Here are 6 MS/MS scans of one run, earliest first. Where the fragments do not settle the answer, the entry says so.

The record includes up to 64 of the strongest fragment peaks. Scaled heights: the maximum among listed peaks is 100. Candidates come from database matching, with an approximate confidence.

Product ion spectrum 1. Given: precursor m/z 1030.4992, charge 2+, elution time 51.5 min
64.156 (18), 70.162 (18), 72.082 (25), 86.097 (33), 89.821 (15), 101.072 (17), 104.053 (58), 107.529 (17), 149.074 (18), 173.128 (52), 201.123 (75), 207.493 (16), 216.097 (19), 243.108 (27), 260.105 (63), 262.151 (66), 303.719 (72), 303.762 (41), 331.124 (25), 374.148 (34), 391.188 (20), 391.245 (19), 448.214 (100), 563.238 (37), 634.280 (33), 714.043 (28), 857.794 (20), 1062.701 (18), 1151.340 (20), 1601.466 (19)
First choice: no confident match

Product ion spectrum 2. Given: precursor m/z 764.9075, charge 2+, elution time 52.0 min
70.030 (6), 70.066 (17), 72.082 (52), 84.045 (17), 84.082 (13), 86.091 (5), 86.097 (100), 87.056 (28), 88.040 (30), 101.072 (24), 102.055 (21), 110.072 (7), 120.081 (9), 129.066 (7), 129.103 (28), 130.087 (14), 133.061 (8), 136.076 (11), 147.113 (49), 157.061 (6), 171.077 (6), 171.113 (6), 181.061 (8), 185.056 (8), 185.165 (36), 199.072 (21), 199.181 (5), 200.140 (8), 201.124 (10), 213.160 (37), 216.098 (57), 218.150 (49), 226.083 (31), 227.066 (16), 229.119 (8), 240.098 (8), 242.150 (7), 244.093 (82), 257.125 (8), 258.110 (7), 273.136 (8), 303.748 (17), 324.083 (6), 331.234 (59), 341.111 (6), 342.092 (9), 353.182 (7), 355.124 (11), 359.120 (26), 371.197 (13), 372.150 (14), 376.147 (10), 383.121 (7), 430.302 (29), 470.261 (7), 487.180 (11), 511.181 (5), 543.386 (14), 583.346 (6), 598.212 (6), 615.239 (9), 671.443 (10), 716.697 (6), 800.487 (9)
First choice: NEDQQIEQLVLAK via the M+1 peak
P(correct): 99%
Protein match: Alpha subunit (Gram-positive type) (PolC) (R53137_KAKDMLNK_00169, A0ABM9MN14)
Species: Fructobacillus tropaeoli
Peak annotations: {"imm. V": 72.08, "imm. E-H2O": 84.05, "imm. K-NH3": 84.08, "imm. L/I": 86.10, "a1": 87.06, "imm. D": 88.04, "imm. Q": 101.07, "imm. E": 102.06, "y1-H2O": 129.10, "y1-NH3": 130.09, "y1": 147.11, "int. LV-CO": 185.17, "y2-H2O": 200.14, "y2-NH3": 201.12, "int. LV": 213.16, "a2": 216.10, "y2": 218.15, "b2-H2O": 226.08, "b2-NH3": 227.07, "int. EQ-H2O": 240.10, "int. QI": 242.15, "b2": 244.09, "int. QQ": 257.13, "int. EQ": 258.11, "y3": 331.23, "b3-H2O": 341.11, "b3-NH3": 342.09, "b3": 359.12, "int. DQQ": 372.15, "y4": 430.30, "int. EQLV": 470.26, "b4": 487.18, "y5": 543.39, "b5-NH3": 598.21, "b5": 615.24, "y6": 671.44, "y7": 800.49}

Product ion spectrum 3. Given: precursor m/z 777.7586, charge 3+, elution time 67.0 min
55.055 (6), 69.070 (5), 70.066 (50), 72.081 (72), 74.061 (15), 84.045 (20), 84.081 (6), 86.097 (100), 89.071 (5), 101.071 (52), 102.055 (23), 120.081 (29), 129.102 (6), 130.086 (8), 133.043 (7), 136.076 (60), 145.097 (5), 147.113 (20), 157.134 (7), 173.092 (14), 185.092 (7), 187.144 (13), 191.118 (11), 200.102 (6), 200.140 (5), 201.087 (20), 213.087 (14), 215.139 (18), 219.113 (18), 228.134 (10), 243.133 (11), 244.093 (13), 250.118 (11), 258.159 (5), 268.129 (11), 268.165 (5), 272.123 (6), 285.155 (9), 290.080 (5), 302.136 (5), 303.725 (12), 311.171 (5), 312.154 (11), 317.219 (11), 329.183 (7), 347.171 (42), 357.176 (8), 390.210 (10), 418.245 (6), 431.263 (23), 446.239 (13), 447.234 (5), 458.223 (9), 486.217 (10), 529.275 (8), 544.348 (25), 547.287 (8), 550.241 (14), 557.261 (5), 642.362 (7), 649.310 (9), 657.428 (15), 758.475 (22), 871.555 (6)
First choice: FAQVTINEPSTAEAITILNGIK via the M+1 peak
P(correct): 98%
Protein match: ATP-binding subunit ClpA (ClpA) (FTRO_0050940, A0A3F3H046)
Species: Fructobacillus tropaeoli
Peak annotations: {"imm. P": 70.07, "imm. V": 72.08, "y1++": 74.06, "imm. E-H2O": 84.05, "imm. K-NH3": 84.08, "imm. L/I": 86.10, "imm. Q": 101.07, "imm. E": 102.06, "imm. F": 120.08, "y1-H2O": 129.10, "y1-NH3": 130.09, "int. TA-CO": 145.10, "y1": 147.11, "int. TA": 173.09, "int. PS": 185.09, "int. TI-CO": 187.14, "a2": 191.12, "int. AQ": 200.10, "int. QV-CO": 200.14, "int. AE": 201.09, "int. TI": 215.14, "b2": 219.11, "int. QV": 228.13, "int. NE": 244.09, "int. AEA": 272.12, "int. LNG": 285.16, "int. TAE": 302.14, "int. QVT-H2O": 311.17, "y3": 317.22, "int. QVT": 329.18, "b3": 347.17, "int. INE": 357.18, "a4": 418.25, "y4": 431.26, "b4": 446.24, "int. TINE": 458.22, "int. PSTAE": 486.22, "b5-H2O": 529.28, "y5": 544.35, "b5": 547.29, "b6-H2O": 642.36, "y6": 657.43, "y7": 758.48, "y8": 871.56}

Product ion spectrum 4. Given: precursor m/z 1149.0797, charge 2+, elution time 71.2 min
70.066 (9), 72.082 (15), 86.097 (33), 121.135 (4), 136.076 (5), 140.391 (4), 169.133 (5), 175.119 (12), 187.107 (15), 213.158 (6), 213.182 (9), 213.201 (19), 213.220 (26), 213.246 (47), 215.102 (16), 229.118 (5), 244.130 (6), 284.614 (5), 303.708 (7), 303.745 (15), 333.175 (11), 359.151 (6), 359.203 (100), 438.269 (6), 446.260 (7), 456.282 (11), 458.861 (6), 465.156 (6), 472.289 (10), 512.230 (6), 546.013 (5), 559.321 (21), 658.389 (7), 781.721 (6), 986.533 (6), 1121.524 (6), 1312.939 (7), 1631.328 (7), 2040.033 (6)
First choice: DVIDSFDLGNAGTSFVVSIPSR via the M+1 peak
P(correct): 90%
Peak annotations: {"imm. P": 70.07, "imm. V": 72.08, "imm. L/I": 86.10, "y1": 175.12, "a2": 187.11, "b2": 215.10, "int. ID": 229.12, "y3": 359.20, "y4": 472.29, "b5-H2O": 512.23, "y5": 559.32, "y6": 658.39}

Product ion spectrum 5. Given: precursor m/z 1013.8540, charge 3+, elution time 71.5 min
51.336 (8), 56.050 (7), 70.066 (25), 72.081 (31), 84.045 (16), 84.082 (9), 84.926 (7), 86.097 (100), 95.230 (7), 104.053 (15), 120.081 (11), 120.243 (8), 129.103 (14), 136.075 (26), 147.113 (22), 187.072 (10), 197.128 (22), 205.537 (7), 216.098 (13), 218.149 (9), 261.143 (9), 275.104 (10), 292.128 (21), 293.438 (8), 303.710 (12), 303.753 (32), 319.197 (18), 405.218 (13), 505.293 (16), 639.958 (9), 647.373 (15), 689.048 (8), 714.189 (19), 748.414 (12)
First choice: YQLEANSVDLIGESSGAQLAMLTAASVTAK via the M+1 peak
P(correct): 90%
Peak annotations: {"imm. V": 72.08, "imm. E-H2O": 84.05, "imm. K-NH3": 84.08, "imm. L/I": 86.10, "imm. M": 104.05, "y1-H2O": 129.10, "imm. Y": 136.08, "y1": 147.11, "int. GE": 187.07, "int. SGA": 216.10, "y2": 218.15, "b2-NH3": 275.10, "b2": 292.13, "y3": 319.20, "b3": 405.22, "y5": 505.29, "y7": 647.37, "y8": 748.41}

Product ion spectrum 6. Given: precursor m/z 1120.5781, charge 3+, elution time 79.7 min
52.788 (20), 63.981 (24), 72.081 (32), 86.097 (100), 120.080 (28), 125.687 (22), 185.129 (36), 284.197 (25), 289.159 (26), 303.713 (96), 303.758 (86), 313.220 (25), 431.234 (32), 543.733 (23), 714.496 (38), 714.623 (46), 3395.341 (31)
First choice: ALVVDTFTTTLAGAVGTSNTTTFIESATGVAAGGR via the M+2 peak
P(correct): 55%
Peak annotations: {"imm. V": 72.08, "imm. L/I": 86.10, "imm. F": 120.08, "b2": 185.13, "b3": 284.20, "y3": 289.16, "y5": 431.23}

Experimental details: The sample material stems from Fructobacillus tropaeoli. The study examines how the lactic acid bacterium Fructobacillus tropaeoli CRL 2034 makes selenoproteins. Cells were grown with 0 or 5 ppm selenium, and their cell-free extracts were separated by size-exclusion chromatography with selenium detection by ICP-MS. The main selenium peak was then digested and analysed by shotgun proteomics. Sample details: strain: CRL 2034; material: cell-free extract; medium: MRSf; time: 24 h growth; extract: size-exclusion chromatography selenium peak fraction, trypsin digest. The sample was digested using trypsin. Acquisition details: instrument Q Exactive HF, fragmentation HCD.